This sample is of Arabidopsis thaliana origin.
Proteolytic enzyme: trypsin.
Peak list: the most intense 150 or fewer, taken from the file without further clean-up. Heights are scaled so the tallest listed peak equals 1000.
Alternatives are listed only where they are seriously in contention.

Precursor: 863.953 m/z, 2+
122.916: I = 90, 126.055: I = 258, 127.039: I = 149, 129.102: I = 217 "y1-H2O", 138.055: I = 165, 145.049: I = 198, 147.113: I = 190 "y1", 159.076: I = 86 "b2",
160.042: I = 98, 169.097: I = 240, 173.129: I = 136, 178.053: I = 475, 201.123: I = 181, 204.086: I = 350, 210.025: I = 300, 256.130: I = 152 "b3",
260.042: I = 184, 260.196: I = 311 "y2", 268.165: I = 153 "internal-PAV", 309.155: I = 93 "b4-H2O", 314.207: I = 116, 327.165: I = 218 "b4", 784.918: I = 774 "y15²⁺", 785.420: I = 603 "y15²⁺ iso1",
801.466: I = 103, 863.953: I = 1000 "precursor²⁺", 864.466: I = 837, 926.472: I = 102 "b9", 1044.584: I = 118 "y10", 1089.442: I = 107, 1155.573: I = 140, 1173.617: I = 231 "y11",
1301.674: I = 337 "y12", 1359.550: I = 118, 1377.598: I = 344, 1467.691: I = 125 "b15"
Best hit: SAPAVQEKDENAAGVIK
Reliability: firm, 99%
Formula: C73H123N21O27
Explained intensity: 51%
Backbone bonds with an ion: 9 of 16
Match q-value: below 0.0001